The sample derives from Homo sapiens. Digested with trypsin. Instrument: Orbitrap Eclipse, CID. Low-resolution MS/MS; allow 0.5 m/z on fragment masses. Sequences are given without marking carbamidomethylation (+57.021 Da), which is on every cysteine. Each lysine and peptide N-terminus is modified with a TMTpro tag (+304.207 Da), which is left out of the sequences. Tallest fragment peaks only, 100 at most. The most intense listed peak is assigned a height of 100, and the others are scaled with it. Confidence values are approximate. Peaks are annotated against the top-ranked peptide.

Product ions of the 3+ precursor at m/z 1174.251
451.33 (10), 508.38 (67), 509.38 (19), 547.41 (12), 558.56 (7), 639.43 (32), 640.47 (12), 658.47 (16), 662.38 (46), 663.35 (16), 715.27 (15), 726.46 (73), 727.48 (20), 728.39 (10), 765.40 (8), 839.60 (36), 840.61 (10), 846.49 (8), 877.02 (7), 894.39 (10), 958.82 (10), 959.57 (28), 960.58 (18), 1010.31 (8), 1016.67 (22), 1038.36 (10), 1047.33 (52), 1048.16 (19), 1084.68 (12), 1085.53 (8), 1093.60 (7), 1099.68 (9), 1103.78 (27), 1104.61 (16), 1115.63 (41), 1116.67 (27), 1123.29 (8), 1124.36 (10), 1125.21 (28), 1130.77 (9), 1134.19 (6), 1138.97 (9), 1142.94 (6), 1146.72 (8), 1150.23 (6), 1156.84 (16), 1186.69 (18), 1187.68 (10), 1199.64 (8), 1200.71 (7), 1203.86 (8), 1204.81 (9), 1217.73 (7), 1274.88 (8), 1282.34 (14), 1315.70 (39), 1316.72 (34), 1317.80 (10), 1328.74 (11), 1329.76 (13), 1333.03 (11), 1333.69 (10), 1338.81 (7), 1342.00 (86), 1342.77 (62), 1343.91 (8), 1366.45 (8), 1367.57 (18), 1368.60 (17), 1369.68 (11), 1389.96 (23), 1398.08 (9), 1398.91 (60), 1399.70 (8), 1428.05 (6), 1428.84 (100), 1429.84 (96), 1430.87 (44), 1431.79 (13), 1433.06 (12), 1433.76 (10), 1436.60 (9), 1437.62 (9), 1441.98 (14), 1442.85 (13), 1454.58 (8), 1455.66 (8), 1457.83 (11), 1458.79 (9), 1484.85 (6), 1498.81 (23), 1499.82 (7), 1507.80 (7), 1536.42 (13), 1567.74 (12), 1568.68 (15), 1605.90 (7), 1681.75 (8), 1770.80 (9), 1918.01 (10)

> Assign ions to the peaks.
451.33 y1 +K; 508.38 y2 +G; 639.43 y3 +M; 726.46 y4 +S; 839.60 y5 +L; 1084.68 y7 +NM; 1199.64 y8 +D; 1328.74 y9 +E; 1457.83 y10 +E; 1047.33 y15++; 1103.78 y16++ +L; 1203.86 y18++ +AE; 547.41 b2 +EI; 662.38 b3 +D; 846.49 b5 +PS; 959.57 b6 +L; 1016.67 b7 +G; 1115.63 b8 +V; 1186.69 b9 +A; 1315.70 b10 +E; 1428.84 b11 +L; 1342.00 b21++; 1398.08 b22++ +L; 1441.98 b23++ +S; 509.38 y2 M+1; 640.47 y3 M+1; 663.35 b3 M+1; 727.48 y4 M+1; 840.61 y5 M+1; 960.58 b6 M+1; 1085.53 y7 M+1; 1116.67 b8 M+1; 1187.68 b9 M+1; 1200.71 y8 M+1; 1316.72 b10 M+1; 1429.84 b11 M+1; 1458.79 y10 M+1

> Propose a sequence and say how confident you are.
1. EIDPSLGVAELPDEFFEEDNMLSMGK: 0.99

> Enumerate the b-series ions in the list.
b2, b3, b5, b6, b7, b8, b9, b10, b11, b21, b22 and b23.